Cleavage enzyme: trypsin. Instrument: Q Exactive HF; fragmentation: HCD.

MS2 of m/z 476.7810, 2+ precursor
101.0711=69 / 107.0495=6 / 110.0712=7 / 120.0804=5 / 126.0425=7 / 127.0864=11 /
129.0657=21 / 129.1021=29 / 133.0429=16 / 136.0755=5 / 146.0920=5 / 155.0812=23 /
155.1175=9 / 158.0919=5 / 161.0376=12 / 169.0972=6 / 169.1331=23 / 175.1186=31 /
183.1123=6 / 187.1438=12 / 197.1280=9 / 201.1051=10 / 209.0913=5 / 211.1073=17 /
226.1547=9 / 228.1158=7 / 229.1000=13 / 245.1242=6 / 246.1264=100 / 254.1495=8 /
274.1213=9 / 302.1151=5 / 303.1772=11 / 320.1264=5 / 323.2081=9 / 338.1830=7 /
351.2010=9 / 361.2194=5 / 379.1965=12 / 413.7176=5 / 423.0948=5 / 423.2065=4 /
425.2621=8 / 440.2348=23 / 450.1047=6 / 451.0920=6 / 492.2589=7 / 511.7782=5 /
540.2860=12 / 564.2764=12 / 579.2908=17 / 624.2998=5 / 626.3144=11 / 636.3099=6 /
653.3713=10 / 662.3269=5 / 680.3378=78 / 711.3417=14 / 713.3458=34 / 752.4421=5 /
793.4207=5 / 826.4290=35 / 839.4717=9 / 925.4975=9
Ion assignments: y1 +R 175.1186 | y3 +LH 425.2621 | y4 +D 540.2860 | y5 +I 653.3713 | y6 +V 752.4421 | y7 +S 839.4717 | y1-17 158.0919 | b2-18 183.1123 | imm(H) 110.0712
Proposed peptides:
1) ISVIDLHR: 90%
Chemical formula: C42H73N13O12
Precursor mass error: -2.9 ppm
Bonds covered: 6 of 7
Precursor neutral mass: 951.547 Da
Order not shown by the fragments: L6-H7